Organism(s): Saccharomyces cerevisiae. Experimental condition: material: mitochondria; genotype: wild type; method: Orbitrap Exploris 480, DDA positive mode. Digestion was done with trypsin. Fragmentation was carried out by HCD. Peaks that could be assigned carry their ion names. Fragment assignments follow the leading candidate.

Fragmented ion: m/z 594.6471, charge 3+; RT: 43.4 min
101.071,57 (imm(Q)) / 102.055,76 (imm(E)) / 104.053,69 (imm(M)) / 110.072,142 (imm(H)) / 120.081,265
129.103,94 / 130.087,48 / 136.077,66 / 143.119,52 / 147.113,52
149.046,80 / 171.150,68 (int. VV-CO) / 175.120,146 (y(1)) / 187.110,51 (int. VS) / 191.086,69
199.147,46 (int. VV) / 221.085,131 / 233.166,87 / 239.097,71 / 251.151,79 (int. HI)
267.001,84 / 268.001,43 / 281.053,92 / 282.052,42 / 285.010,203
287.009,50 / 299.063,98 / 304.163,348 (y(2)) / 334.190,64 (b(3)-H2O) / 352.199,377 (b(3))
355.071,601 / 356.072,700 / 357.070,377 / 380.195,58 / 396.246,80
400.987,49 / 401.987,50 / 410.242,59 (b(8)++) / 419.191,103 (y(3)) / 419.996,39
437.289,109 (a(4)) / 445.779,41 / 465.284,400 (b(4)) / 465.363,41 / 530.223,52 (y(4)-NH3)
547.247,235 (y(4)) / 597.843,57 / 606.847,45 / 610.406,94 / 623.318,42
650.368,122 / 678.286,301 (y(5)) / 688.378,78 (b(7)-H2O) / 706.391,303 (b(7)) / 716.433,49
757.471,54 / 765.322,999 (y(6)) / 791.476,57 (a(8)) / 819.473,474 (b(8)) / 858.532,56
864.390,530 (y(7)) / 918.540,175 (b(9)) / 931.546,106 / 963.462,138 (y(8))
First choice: LTHIPSGIVVSMQDER [almost certain, 99%]
Modifications: none; Share of listed intensity explained: 56%; Bond coverage: 11 of 15; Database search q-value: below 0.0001; Protein match: Peptide chain release factor 1, mitochondrial (MRF1, P30775); Location: 298-313; Precursor neutral mass: 1780.919 Da; Order taken from the database: L1-H3, P5-G7